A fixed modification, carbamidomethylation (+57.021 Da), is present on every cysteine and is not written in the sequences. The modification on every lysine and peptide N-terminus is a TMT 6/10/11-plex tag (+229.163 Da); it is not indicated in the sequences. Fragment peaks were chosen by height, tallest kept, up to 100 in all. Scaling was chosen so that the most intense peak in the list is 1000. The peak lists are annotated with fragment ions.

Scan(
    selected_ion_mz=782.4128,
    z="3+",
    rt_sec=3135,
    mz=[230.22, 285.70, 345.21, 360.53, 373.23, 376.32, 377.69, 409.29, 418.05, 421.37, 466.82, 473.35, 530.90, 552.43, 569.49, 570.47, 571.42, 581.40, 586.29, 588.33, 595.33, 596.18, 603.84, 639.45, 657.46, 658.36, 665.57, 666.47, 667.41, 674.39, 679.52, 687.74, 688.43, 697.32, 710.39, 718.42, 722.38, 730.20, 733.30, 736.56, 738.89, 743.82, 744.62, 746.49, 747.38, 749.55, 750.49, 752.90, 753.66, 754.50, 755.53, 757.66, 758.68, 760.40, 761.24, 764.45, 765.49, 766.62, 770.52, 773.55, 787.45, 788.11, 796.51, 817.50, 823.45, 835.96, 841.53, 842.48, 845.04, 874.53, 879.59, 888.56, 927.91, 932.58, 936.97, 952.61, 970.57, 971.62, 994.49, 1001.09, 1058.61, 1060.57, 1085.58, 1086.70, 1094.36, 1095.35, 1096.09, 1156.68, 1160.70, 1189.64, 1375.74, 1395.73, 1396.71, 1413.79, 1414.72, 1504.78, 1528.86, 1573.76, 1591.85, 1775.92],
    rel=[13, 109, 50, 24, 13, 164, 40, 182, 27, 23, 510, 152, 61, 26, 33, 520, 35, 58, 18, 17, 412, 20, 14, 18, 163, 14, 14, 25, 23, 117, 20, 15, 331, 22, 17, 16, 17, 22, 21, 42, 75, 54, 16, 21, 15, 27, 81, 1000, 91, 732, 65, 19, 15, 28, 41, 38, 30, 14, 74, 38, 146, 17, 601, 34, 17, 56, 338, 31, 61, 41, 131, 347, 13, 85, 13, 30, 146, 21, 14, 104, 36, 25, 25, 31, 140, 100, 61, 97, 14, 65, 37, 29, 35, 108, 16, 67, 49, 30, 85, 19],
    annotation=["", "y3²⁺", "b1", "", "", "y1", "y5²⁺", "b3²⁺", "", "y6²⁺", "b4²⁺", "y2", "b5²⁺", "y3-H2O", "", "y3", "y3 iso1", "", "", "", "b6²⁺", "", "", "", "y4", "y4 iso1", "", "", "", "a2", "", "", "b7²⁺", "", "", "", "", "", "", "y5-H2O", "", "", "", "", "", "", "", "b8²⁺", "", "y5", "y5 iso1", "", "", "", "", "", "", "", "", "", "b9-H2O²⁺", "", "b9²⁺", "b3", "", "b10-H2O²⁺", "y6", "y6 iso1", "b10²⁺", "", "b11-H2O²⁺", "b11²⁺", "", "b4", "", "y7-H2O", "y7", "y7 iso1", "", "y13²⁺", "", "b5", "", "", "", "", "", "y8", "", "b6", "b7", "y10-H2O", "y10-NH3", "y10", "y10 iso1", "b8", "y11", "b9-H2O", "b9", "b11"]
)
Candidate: DKDDQEWESPSPPK
Match probability: 99%
Modified residues: only the fixed ones | Mass error: +0.4 ppm | Matched intensity: 82% | Bonds covered: 12 of 13 | From protein: Death-associated protein 1 (DAP, P51397) | Position in protein: 41-54 | Protein's organism: Homo sapiens | Measured neutral mass: 2344.217 Da | Residues the ladder does not order: K2-D3

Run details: The origin of the sample is Homo sapiens. Sample details: run type: fraction series; strain: Jurkat; material: cells; health: T-cell acute lymphoblastic leukemia cell line; time: 4 hours; tmt channels: vehicle (DMSO) x3, ALV1 1 µM, ALV2 1 µM; fraction: 10. Digestion enzyme: trypsin. The spectra come from Orbitrap Fusion Lumos, and fragmentation was by CID. Fragment tolerance: 0.5 m/z.